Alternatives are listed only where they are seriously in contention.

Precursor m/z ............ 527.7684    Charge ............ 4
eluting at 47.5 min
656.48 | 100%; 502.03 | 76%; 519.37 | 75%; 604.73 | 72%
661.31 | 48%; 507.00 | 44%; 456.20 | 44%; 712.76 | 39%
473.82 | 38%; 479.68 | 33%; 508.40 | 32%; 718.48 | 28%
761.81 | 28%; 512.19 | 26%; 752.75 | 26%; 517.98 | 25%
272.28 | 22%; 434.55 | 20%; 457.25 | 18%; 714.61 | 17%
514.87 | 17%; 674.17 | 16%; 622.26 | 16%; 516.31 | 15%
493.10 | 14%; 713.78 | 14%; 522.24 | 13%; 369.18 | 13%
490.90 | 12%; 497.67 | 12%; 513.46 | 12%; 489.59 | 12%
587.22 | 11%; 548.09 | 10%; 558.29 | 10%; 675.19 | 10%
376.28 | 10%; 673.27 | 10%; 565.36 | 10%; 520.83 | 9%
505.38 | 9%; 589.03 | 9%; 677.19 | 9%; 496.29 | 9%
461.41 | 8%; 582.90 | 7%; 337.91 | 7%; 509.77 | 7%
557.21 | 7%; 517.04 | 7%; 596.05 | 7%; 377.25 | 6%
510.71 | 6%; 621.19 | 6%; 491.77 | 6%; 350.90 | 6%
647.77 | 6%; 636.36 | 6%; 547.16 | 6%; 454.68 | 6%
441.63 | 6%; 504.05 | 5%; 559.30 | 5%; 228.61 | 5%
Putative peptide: (tmt)-NVDDGHIININSMSGHR
Chance of being right: 99%
Modified residues: a TMT 6/10/11-plex tag on the N-terminus
Chemical formula: C84[13C]4H143N28[15N]O29S
Calculated monoisotopic mass: 2107.0432 Da
Intensity explained: 27%
Protein: Dehydrogenase/reductase SDR family member 11 (DHRS11, Q6UWP2)
Residues: 140-156
Residues whose order the peaks leave open: N1-D3, G5-I7, G15-R17
Annotation: 369.18 y3, 456.20 y4, 228.61 y4^2+, 587.22 y5, 674.17 y6, 508.40 y9^2+, 479.68 y13^3+, 558.29 b3, 673.27 b4, 490.90 b7^2+, 604.73 b9^2+, 661.31 b10^2+, 457.25 y4 iso1

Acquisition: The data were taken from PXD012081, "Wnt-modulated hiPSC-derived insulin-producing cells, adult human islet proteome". Sample organism: Homo sapiens. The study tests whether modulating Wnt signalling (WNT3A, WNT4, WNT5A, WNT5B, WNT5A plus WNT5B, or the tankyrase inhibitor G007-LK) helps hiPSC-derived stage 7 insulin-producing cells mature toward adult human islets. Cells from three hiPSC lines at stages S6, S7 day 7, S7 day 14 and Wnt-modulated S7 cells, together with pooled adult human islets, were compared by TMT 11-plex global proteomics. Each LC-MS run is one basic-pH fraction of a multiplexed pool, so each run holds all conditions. Conditions of this sample: run type: fraction series; material: hiPSC-derived pancreatic endocrine cells and adult pancreatic islets (mixed in TMT pool); extract: basic pH reversed-phase peptide fraction. The enzyme used for digestion was trypsin. MS/MS on Orbitrap Fusion, fragmentation by CID. Fragments were measured at unit resolution, so match them within 0.5 m/z.